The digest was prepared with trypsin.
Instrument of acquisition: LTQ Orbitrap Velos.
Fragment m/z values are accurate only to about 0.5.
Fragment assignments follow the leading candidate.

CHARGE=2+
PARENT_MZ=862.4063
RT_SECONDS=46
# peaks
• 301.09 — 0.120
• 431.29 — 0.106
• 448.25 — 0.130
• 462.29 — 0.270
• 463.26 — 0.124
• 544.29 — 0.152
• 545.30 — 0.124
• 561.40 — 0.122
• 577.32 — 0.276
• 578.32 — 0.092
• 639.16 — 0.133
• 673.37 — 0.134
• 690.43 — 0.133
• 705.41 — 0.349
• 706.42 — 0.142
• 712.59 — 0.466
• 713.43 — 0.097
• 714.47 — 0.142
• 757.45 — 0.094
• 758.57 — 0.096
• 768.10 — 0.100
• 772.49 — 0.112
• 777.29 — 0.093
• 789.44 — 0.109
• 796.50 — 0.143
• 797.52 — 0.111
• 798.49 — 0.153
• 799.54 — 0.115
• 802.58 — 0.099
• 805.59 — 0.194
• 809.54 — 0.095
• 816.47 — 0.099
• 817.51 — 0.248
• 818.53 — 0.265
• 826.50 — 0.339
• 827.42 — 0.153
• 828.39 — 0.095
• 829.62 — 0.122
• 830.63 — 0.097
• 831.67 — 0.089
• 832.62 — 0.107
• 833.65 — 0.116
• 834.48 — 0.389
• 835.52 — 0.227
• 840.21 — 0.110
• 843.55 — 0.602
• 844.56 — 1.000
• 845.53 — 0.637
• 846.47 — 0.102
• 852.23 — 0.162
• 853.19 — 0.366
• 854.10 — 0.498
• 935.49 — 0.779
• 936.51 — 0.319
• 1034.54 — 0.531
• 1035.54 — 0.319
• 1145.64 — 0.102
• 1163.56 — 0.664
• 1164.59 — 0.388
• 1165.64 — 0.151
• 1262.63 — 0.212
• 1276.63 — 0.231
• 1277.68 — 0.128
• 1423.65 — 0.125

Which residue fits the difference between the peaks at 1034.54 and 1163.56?
The step is 129.02; glutamate (E) has residue mass 129.04 and matches it.

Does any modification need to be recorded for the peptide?
No, there is none to report.

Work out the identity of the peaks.
* 462.29 = y4
* 577.32 = y5 +D
* 705.41 = y6 +K
* 834.48 = y7 +E
* 935.49 = y8 +T
* 1034.54 = y9 +V
* 1163.56 = y10 +E
* 1276.63 = y11 +I
* 639.16 = y11^2
* 1423.65 = y12 +F
* 712.59 = y12^2
* 805.59 = y14^2 +GE
* 301.09 = b3 +NGE
* 448.25 = b4 +F
* 561.40 = b5 +I
* 690.43 = b6 +E
* 789.44 = b7 +V
* 1262.63 = b11
* 816.47 = y7-H2O
* 431.29 = b4-NH3
* 544.29 = b5-NH3
* 673.37 = b6-NH3
* 853.19 = precursor-H2O^2
* 578.32 = y5 isotope
* 706.42 = y6 isotope
* 835.52 = y7 isotope
* 936.51 = y8 isotope
* 1035.54 = y9 isotope
* 1164.59 = y10 isotope
* 1277.68 = y11 isotope

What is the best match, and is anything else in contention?
NGEFIEVTEKDTEGR
Posterior probability: 99%

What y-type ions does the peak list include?
y4, y5, y6, y7, y8, y9, y10, y11, y12 and y14.

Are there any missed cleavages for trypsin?
1, after K10.

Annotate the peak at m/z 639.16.
m/z 639.16, ion y11^2, the last 11 residues (IEVTEKDTEGR), charge 2+.

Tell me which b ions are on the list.
b3, b4, b5, b6, b7 and b11.